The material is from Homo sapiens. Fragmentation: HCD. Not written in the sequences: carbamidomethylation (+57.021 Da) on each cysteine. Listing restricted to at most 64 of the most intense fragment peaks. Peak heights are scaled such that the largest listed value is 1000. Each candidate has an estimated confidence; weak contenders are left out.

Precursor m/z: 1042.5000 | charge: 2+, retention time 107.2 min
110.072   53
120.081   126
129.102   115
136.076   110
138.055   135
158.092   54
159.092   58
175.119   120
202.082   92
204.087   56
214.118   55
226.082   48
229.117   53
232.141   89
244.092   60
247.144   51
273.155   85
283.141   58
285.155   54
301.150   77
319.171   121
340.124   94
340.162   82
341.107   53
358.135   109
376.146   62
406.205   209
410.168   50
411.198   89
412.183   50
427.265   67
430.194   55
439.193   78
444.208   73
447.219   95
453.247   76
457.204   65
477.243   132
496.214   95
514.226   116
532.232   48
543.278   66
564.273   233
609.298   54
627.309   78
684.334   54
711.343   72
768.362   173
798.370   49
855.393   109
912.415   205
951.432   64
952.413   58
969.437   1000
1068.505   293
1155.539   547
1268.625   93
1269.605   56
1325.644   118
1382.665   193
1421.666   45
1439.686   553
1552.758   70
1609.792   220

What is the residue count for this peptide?
25 amino acid residues.

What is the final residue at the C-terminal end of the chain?
Arginine, R.

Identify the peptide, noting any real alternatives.
SSSGGVGLGGGLSVGGSGFSASSGR (0.99)

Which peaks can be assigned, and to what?
  120.081 F immonium
  158.092 y1-NH3
  175.119 y1
  202.082 SGG internal
  214.118 GGV internal
  232.141 y2
  244.092 b3-H2O
  285.155 GLGG internal
  301.150 SGGV internal
  319.171 y3
  358.135 b5-H2O
  376.146 b5
  406.205 y4
  457.204 b6-H2O
  477.243 y5
  514.226 b7-H2O
  532.232 b7
  564.273 y6
  627.309 b8-H2O
  684.334 b9-H2O
  711.343 y7
  768.362 y8
  798.370 b11-H2O
  855.393 y9
  912.415 y10
  951.432 y11-H2O
  952.413 y11-NH3
  969.437 y11
  1068.505 y12
  1155.539 y13
  1268.625 y14
  1325.644 y15
  1382.665 y16
  1421.666 y17-H2O
  1439.686 y17
  1552.758 y18
  1609.792 y19

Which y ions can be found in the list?
y1, y2, y3, y4, y5, y6, y7, y8, y9, y10, y11, y12, y13, y14, y15, y16, y17, y18 and y19.

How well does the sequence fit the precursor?
The deviation from the calculated m/z of 1042.5038 is -3.6 ppm.